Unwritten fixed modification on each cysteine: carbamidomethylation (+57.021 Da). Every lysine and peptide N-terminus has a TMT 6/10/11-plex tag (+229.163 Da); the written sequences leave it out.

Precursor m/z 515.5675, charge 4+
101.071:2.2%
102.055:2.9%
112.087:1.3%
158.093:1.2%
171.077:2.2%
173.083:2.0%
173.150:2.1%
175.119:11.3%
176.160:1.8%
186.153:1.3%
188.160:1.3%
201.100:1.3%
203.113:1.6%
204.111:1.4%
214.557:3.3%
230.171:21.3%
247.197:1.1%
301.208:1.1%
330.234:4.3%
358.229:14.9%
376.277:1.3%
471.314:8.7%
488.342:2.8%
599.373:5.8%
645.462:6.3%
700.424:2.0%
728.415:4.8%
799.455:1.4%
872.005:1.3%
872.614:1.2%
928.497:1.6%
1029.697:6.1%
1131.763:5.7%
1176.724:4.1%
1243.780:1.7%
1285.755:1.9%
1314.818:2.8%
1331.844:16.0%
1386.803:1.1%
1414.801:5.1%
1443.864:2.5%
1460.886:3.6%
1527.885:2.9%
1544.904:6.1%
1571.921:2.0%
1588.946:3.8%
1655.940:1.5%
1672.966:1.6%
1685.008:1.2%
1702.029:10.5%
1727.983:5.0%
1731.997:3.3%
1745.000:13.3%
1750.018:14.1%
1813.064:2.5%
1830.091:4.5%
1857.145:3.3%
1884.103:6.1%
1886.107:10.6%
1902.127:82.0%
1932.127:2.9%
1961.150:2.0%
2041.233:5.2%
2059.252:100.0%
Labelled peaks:
- 2059.252: p
- 230.171: whole tag
- 1331.844: y(7)
- 358.229: b(1)
- 175.119: y(1)
- 1702.029: y(10)
- 471.314: b(2)
- 645.462: y(3)
- 599.373: b(3)
- 1131.763: y(5)
- 1414.801: b(8)
- 728.415: b(4)
- 330.234: a(1)
- 1588.946: y(9)
- 1460.886: y(8)
- 1527.885: b(9)
- 102.055: imm(E)
- 1314.818: y(7)-NH3
- 1443.864: y(8)-NH3
- 101.071: imm(Q)
- 1571.921: y(9)-NH3
- 700.424: a(4)
- 1285.755: b(7)
- 1243.780: y(6)-NH3
- 928.497: b(6)
- 799.455: b(5)
- 112.087: imm(R-NH3)
- 158.093: y(1)-NH3
- 1685.008: y(10)-NH3
- 1386.803: a(8)
Interpretation: QLQEAEKELKR
Assignment confidence: 99%
Modified residues: only the fixed ones
Molecular formula: C82[13C]12H162N21[15N]3O26
Error: +0.2 ppm
Matched intensity: 55%
Bond coverage: 10 of 10
Source protein: Laminin subunit gamma-1 (LAMC1, P11047)
Residues whose order the peaks leave open: none

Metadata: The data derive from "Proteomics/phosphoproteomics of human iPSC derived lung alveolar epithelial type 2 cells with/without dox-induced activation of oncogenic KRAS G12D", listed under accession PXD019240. Species sampled: Homo sapiens. The digest was prepared with trypsin. Instrument | Q Exactive HF-X. Multiply charged fragments may be listed at their singly charged m/z, since the data were charge-deconvoluted.